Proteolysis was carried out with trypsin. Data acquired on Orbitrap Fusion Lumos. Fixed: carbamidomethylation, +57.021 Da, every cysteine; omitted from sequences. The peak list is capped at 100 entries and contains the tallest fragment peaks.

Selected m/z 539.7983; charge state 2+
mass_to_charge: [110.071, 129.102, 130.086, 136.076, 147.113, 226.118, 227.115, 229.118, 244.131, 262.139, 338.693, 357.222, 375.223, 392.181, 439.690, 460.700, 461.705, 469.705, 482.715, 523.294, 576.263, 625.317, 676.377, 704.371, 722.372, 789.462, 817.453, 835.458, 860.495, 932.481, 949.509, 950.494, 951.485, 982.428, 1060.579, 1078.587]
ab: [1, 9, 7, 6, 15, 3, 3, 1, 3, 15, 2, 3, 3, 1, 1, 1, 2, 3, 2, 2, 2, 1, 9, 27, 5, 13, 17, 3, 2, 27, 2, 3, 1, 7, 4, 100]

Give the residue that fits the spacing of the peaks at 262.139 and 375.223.
It works out to 113.084, which fits leucine or isoleucine (L/I) (residue mass 113.084).

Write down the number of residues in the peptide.
Length: 9 residues.

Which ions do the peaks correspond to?
129.102 [y1-H2O], 130.086 [y1-NH3], 136.076 [Imm-Y], 147.113 [y1], 227.115 [b2-NH3], 229.118 [internal LD], 244.131 [y2-H2O], 262.139 [y2], 357.222 [b3], 375.223 [y3], 392.181 [internal YLD], 523.294 [b5-H2O], 576.263 [internal PSYLD], 625.317 [y5], 676.377 [a6], 704.371 [b6], 722.372 [y6], 789.462 [a7], 817.453 [b7], 835.458 [y7], 932.481 [b8], 1078.587 [prec]

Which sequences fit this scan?
SRLPSYLDK (confidence 0.99)

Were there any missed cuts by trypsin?
1: after R2.

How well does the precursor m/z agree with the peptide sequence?
The computed m/z is 539.7982; the error is therefore +0.2 ppm.

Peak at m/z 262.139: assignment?
The ion y2 gives the peak at m/z 262.139; it corresponds to the last 2 residues (DK), charge 1+.